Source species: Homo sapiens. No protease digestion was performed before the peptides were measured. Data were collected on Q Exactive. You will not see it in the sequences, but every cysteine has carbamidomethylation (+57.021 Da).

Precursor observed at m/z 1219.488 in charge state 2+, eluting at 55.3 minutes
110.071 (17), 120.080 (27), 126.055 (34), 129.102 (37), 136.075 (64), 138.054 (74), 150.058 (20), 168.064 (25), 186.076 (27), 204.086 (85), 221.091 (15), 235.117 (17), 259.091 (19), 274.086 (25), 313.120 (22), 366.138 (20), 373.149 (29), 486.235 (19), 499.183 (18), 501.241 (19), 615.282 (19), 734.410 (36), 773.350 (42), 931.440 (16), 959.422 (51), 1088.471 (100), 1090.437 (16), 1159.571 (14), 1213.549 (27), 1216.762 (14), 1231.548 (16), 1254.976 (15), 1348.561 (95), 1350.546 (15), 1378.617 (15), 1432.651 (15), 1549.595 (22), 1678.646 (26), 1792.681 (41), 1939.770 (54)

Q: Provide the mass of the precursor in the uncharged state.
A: 2436.961 Da, which is the difference m/z − 1.00728 multiplied by 2.

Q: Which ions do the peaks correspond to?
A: y1 150.058 | y2 313.120 | y4 499.183 | b4 501.241 | b5 615.282 | b7 773.350 | b8 959.422 | b9 1088.471 | b11 1348.561 | b14 1678.646 | b16 1939.770 | a8 931.440 | GY internal 221.091 | imm F 120.080 | imm Y 136.075

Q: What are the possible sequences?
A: TRDQNGTWEMESNENFEGYM [very high, 99%]

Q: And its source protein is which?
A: Retinol-binding protein 2 (RBP2, P50120), residues 2 to 21.

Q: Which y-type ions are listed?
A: y1, y2 and y4.